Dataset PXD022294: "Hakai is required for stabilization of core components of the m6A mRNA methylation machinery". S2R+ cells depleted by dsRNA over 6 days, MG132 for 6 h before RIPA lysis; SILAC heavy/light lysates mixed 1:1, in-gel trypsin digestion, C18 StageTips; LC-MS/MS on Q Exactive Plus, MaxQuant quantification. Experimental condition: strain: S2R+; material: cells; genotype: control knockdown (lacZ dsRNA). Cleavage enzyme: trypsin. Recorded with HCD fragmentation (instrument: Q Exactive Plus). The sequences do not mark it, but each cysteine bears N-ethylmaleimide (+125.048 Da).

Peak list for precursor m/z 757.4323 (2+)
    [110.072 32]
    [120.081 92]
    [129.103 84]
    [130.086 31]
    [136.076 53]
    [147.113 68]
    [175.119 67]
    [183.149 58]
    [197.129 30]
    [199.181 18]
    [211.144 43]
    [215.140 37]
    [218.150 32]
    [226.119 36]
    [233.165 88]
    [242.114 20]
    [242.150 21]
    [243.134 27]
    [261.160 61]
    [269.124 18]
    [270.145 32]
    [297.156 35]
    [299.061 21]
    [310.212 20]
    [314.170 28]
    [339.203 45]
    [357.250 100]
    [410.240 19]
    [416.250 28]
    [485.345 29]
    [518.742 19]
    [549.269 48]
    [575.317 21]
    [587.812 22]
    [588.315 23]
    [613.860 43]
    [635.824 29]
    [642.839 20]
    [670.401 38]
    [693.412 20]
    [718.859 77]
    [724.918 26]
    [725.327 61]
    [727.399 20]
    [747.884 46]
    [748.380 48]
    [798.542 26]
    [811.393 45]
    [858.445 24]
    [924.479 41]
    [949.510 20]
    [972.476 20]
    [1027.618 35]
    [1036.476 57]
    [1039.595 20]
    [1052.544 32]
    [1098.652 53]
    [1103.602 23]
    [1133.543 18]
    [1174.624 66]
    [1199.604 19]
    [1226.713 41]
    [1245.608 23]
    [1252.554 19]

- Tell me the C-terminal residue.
  Lysine, written K.

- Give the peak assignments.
  129.10 -> y1-H2O, 130.09 -> y1-NH3, 147.11 -> y1, 242.15 -> internal LGA, 270.15 -> b3-H2O, 357.25 -> y3, 485.35 -> y4, 613.86 -> y12^2, 670.40 -> y13^2, 798.54 -> y7, 1027.62 -> y9, 1098.65 -> y10, 1226.71 -> y12

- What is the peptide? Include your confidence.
  SSLGAANDSLLKPLK
Chance of being right: 99%

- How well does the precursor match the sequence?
  The m/z should be 757.4329 in theory, so the error is -0.7 ppm.

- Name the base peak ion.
  The peak at m/z 357.250 belongs to y3, i.e. the last 3 residues (PLK), charge 1+.

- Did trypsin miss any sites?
  There are none.